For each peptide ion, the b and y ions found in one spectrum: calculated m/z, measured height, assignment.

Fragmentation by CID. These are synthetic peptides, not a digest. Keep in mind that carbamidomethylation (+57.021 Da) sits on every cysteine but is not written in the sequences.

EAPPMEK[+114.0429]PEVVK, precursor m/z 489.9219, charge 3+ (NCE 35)
147.113 (rel. int. 32) [y1+]
286.176 (rel. int. 274) [y5++]
345.250 (rel. int. 16) [y3+]
407.245 (rel. int. 322) [y6++]
471.766 (rel. int. 338) [y7++]
474.292 (rel. int. 32) [y4+]
537.287 (rel. int. 161) [y8++]
571.345 (rel. int. 950) [y5+]
585.813 (rel. int. 999) [y9++]
611.792 (rel. int. 16) [b10++]
634.339 (rel. int. 387) [y10++]
655.276 (rel. int. 32) [b6+]
661.326 (rel. int. 32) [b11++]
669.858 (rel. int. 16) [y11++]

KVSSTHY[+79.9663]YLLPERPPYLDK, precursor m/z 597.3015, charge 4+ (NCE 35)
262.140 (rel. int. 20) [y2+]
320.674 (rel. int. 20) [b6++]
372.201 (rel. int. 40) [y9+++]
375.224 (rel. int. 10) [y3+]
409.896 (rel. int. 10) [y10+++]
424.872 (rel. int. 10) [b10+++]
442.189 (rel. int. 80) [b7++]
444.751 (rel. int. 40) [y7++]
500.237 (rel. int. 10) [b12+++]
501.945 (rel. int. 20) [y12+++]
503.282 (rel. int. 20) [b5+]
509.272 (rel. int. 50) [y8++]
523.721 (rel. int. 80) [b8++]
538.287 (rel. int. 10) [y4+]
552.271 (rel. int. 50) [b13+++]
557.798 (rel. int. 270) [y9++]
580.263 (rel. int. 210) [b9++]
582.955 (rel. int. 30) [y13+++]
584.622 (rel. int. 60) [b14+++]
614.340 (rel. int. 140) [y10++]
628.641 (rel. int. 70) [y14+++]
636.805 (rel. int. 180) [b10++]
640.341 (rel. int. 30) [b6+]
662.324 (rel. int. 40) [y15+++]
670.882 (rel. int. 50) [y11++]
671.327 (rel. int. 70) [b16+++]
685.331 (rel. int. 10) [b11++]
691.334 (rel. int. 20) [y16+++]
709.022 (rel. int. 50) [b17+++]
720.345 (rel. int. 949) [y17+++]
732.393 (rel. int. 40) [y6+]
747.364 (rel. int. 100) [b18+++]
749.853 (rel. int. 10) [b12++]
752.414 (rel. int. 120) [y12++]
753.368 (rel. int. 999) [y18+++]
873.929 (rel. int. 100) [y13++]
942.458 (rel. int. 20) [y14++]
1006.487 (rel. int. 20) [b16++]
1046.434 (rel. int. 20) [b8+]
1114.589 (rel. int. 40) [y9+]
1159.518 (rel. int. 10) [b9+]
1272.602 (rel. int. 20) [b10+]

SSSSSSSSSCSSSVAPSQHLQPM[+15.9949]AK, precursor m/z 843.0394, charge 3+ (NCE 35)
262.103 (rel. int. 10) [b3+]
349.135 (rel. int. 40) [b4+]
365.185 (rel. int. 70) [y3+]
420.723 (rel. int. 30) [y7++]
436.167 (rel. int. 70) [b5+]
462.238 (rel. int. 250) [y4+]
484.753 (rel. int. 250) [y8++]
523.199 (rel. int. 50) [b6+]
528.269 (rel. int. 40) [y9++]
576.795 (rel. int. 659) [y10++]
590.297 (rel. int. 40) [y5+]
610.231 (rel. int. 70) [b7+]
612.314 (rel. int. 410) [y11++]
661.848 (rel. int. 160) [y12++]
697.263 (rel. int. 280) [b8+]
703.381 (rel. int. 60) [y6+]
705.364 (rel. int. 80) [y13++]
748.880 (rel. int. 450) [y14++]
784.296 (rel. int. 60) [b9+]
792.396 (rel. int. 230) [y15++]
872.411 (rel. int. 290) [y16++]
915.927 (rel. int. 599) [y17++]
944.326 (rel. int. 30) [b10+]
959.443 (rel. int. 889) [y18++]
968.498 (rel. int. 20) [y8+]
969.411 (rel. int. 30) [b20++]
1002.959 (rel. int. 699) [y19++]
1031.358 (rel. int. 20) [b11+]
1033.440 (rel. int. 90) [b21++]
1046.475 (rel. int. 999) [y20++]
1055.530 (rel. int. 60) [y9+]
1089.991 (rel. int. 679) [y21++]
1133.507 (rel. int. 230) [y22++]
1152.583 (rel. int. 220) [y10+]
1155.484 (rel. int. 30) [b23++]
1177.023 (rel. int. 150) [y23++]
1191.003 (rel. int. 60) [b24++]
1223.620 (rel. int. 70) [y11+]
1304.491 (rel. int. 90) [b14+]
1322.688 (rel. int. 30) [y12+]
1375.528 (rel. int. 130) [b15+]

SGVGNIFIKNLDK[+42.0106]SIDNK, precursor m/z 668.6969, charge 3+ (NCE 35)
244.129 (rel. int. 50) [b3+]
261.156 (rel. int. 110) [y2+]
301.151 (rel. int. 20) [b4+]
373.706 (rel. int. 20) [y6++]
376.183 (rel. int. 70) [y3+]
415.194 (rel. int. 30) [b5+]
431.219 (rel. int. 30) [y7++]
487.761 (rel. int. 30) [y8++]
489.267 (rel. int. 60) [y4+]
515.788 (rel. int. 30) [b10++]
528.278 (rel. int. 120) [b6+]
544.783 (rel. int. 30) [y9++]
572.330 (rel. int. 100) [b11++]
576.299 (rel. int. 170) [y5+]
608.830 (rel. int. 250) [y10++]
629.843 (rel. int. 140) [b12++]
714.896 (rel. int. 110) [b13++]
738.906 (rel. int. 749) [y12++]
746.404 (rel. int. 230) [y6+]
758.412 (rel. int. 50) [b14++]
788.430 (rel. int. 70) [b8+]
795.448 (rel. int. 270) [y13++]
814.954 (rel. int. 30) [b15++]
852.470 (rel. int. 280) [y14++]
861.431 (rel. int. 260) [y7+]
872.467 (rel. int. 200) [b16++]
880.981 (rel. int. 999) [y15++]
916.525 (rel. int. 30) [b9+]
929.489 (rel. int. 60) [b17++]
930.515 (rel. int. 240) [y16++]
959.026 (rel. int. 40) [y17++]
974.515 (rel. int. 20) [y8+]
1030.568 (rel. int. 30) [b10+]
1088.558 (rel. int. 50) [y9+]
1143.652 (rel. int. 20) [b11+]
1216.653 (rel. int. 30) [y10+]
1258.679 (rel. int. 30) [b12+]

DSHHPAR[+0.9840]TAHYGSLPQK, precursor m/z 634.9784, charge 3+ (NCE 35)
243.158 (rel. int. 20) [y4++]
275.171 (rel. int. 40) [y2+]
340.125 (rel. int. 130) [b3+]
372.224 (rel. int. 100) [y3+]
396.716 (rel. int. 10) [y7++]
401.683 (rel. int. 10) [b7++]
452.207 (rel. int. 30) [b8++]
465.246 (rel. int. 190) [y8++]
477.184 (rel. int. 270) [b4+]
485.308 (rel. int. 30) [y4+]
487.726 (rel. int. 30) [b9++]
500.764 (rel. int. 40) [y9++]
551.288 (rel. int. 290) [y10++]
556.255 (rel. int. 170) [b10++]
572.340 (rel. int. 10) [y5+]
574.237 (rel. int. 30) [b5+]
629.362 (rel. int. 310) [y6+]
629.831 (rel. int. 30) [y11++]
645.274 (rel. int. 10) [b6+]
665.349 (rel. int. 30) [y12++]
666.297 (rel. int. 50) [b12++]
709.813 (rel. int. 40) [b13++]
713.875 (rel. int. 999) [y13++]
766.355 (rel. int. 80) [b14++]
782.405 (rel. int. 470) [y14++]
792.425 (rel. int. 180) [y7+]
802.359 (rel. int. 20) [b7+]
814.882 (rel. int. 10) [b15++]
878.911 (rel. int. 80) [b16++]
929.484 (rel. int. 60) [y8+]
974.444 (rel. int. 30) [b9+]
1000.521 (rel. int. 30) [y9+]
1101.569 (rel. int. 30) [y10+]

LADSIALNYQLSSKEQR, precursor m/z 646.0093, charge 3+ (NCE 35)
300.155 (rel. int. 40) [b3+]
303.178 (rel. int. 10) [y2+]
367.693 (rel. int. 30) [y6++]
387.187 (rel. int. 50) [b4+]
424.235 (rel. int. 20) [y7++]
500.271 (rel. int. 130) [b5+]
569.796 (rel. int. 30) [y9++]
571.309 (rel. int. 60) [b6+]
626.818 (rel. int. 160) [y10++]
683.360 (rel. int. 260) [y11++]
684.393 (rel. int. 90) [b7+]
718.878 (rel. int. 999) [y12++]
775.420 (rel. int. 190) [y13++]
818.936 (rel. int. 170) [y14++]
876.450 (rel. int. 969) [y15++]
911.968 (rel. int. 130) [y16++]

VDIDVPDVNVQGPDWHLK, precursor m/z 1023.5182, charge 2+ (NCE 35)
328.187 (rel. int. 10) [b3+]
397.256 (rel. int. 30) [y3+]
443.214 (rel. int. 110) [b4+]
542.282 (rel. int. 140) [b5+]
583.335 (rel. int. 100) [y4+]
639.335 (rel. int. 20) [b6+]
646.841 (rel. int. 10) [y11++]
698.362 (rel. int. 130) [y5+]
704.354 (rel. int. 20) [y12++]
752.881 (rel. int. 440) [y13++]
754.362 (rel. int. 40) [b7+]
795.415 (rel. int. 60) [y6+]
802.415 (rel. int. 270) [y14++]
852.436 (rel. int. 280) [y7+]
853.430 (rel. int. 140) [b8+]
859.928 (rel. int. 50) [y15++]
916.471 (rel. int. 270) [y16++]
950.465 (rel. int. 20) [b17++]
967.473 (rel. int. 50) [b9+]
980.495 (rel. int. 110) [y8+]
1066.542 (rel. int. 80) [b10+]
1079.563 (rel. int. 70) [y9+]
1193.606 (rel. int. 250) [y10+]
1194.600 (rel. int. 160) [b11+]
1251.622 (rel. int. 30) [b12+]
1292.675 (rel. int. 130) [y11+]
1348.674 (rel. int. 50) [b13+]
1407.702 (rel. int. 40) [y12+]
1463.701 (rel. int. 50) [b14+]
1504.754 (rel. int. 999) [y13+]
1603.823 (rel. int. 10) [y14+]
1786.839 (rel. int. 20) [b16+]